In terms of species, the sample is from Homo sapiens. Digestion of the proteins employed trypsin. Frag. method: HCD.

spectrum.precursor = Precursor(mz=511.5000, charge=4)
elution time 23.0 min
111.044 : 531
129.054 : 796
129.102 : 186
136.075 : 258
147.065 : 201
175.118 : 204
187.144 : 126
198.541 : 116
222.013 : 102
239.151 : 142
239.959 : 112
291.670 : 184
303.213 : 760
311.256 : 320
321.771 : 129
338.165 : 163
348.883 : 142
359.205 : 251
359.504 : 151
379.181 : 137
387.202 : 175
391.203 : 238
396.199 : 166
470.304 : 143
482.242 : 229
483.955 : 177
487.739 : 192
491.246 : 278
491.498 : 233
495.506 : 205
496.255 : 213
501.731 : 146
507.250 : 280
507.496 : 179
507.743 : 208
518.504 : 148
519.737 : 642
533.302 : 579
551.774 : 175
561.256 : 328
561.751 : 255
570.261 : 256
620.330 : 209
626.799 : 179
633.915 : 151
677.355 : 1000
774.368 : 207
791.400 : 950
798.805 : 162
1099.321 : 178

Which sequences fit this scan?
VRKDM[+15.9949]YNDTLNGSTEKR (90%)

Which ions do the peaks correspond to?
175.118	y1 +R
303.213	y2 +K
533.302	y4 +TE
620.330	y5 +S
677.355	y6 +G
791.400	y7 +N
396.199	y7^2+
519.737	b8^2+
570.261	b9^2+ +T
626.799	b10^2+ +L
774.368	y7-NH3
387.202	y7-H2O^2+
551.774	y10-H2O^2+
239.151	b2-NH3
561.256	b9-H2O^2+
561.751	b9-NH3^2+
495.506	precursor-CH4SO^4+
507.250	precursor-NH3^4+
136.075	imm Y
507.496	precursor-NH3^4+ M+1
507.743	precursor-NH3^4+ M+2